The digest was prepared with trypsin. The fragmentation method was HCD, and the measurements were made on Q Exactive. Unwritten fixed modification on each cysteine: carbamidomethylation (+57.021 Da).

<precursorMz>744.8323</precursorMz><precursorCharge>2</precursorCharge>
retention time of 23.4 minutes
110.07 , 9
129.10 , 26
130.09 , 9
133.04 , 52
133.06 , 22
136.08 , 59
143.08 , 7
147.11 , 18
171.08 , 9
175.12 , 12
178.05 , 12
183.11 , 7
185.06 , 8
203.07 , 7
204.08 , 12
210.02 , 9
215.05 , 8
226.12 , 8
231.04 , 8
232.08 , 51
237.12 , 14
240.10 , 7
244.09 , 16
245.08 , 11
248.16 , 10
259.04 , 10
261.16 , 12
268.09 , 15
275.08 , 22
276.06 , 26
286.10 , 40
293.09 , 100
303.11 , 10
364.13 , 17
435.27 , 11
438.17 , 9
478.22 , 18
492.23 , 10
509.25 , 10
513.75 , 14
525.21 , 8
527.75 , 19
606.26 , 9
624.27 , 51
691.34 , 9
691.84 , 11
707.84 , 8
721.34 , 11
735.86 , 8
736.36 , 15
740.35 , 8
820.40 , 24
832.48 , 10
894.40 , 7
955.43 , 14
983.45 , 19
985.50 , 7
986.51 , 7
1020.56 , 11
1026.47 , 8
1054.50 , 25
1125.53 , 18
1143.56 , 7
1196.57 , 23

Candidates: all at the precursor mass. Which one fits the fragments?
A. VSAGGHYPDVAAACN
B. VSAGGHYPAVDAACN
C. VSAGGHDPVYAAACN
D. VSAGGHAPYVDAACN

Chosen: C (VSAGGHDPVYAAACN).

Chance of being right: 0.99
Identified fragments: 133.06 y1+, 293.09 y2+, 364.13 y3+, 509.25 b6+, 624.27 b7+, 721.34 b8+, 820.40 b9+, 983.45 b10+, 492.23 b10++, 1054.50 b11+, 527.75 b11++, 1125.53 b12+, 1196.57 b13+, 275.08 y2-H2O+, 276.06 y2-NH3+, 606.26 b7-H2O+, 143.08 internal-AA, 204.08 internal-AC-CO, 232.08 internal-AC, 303.11 internal-AAC, 110.07 imm. H, 133.04 imm. C(cam), 136.08 imm. Y